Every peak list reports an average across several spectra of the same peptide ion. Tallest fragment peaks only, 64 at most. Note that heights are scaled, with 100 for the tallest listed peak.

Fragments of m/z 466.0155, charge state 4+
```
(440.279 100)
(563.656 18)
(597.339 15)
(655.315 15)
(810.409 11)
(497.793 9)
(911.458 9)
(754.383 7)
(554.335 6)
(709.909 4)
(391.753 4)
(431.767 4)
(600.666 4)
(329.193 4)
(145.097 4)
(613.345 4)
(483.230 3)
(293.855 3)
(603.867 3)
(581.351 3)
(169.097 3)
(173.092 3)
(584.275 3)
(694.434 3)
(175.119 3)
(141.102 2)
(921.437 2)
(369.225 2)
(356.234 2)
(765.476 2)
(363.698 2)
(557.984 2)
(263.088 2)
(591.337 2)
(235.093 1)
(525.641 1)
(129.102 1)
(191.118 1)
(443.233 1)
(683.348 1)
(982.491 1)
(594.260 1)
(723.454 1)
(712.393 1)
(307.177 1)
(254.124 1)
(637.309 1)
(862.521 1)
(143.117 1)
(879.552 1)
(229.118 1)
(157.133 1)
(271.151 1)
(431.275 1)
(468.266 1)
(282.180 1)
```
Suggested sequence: ATNRPDVLDPALLRPGR
Confidence in the match: 99%
Alternatives: none
Mods: none; Formula: C80H137N27O24; Bond coverage: 12 of 16; Protein: ATP-dependent zinc metalloprotease FtsH (ftsH, P0AAI3); Protein's organism: Escherichia coli; Residues whose order the peaks leave open: P5-D6, L12-R14, P15-G16
Marked peaks: int(PA-28) at 141.102, a2 at 145.097, int(PA) at 169.097, b2 at 173.092, y1 at 175.119, int(LD) at 229.118, int(NR) at 271.151, int(PAL) at 282.180, y8^3 at 293.855, y3 at 329.193, y6^2 at 356.234, y7^2 at 391.753, y8-17^2 at 431.767, y8^2 at 440.279, b4 at 443.233, y4-17 at 468.266, int(NRPD) at 483.230, y9^2 at 497.793, y14^3 at 525.641, y10^2 at 554.335, y15^3 at 563.656, y5-17 at 581.351, y16^3 at 597.339, y11^2 at 603.867, b6-18 at 637.309, b6 at 655.315, y6-17 at 694.434, y13^2 at 709.909, b7 at 754.383, y7-17 at 765.476, y8-17 at 862.521, y8 at 879.552, b9 at 982.491

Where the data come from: Sample organism: Escherichia coli. Fragmented using HCD.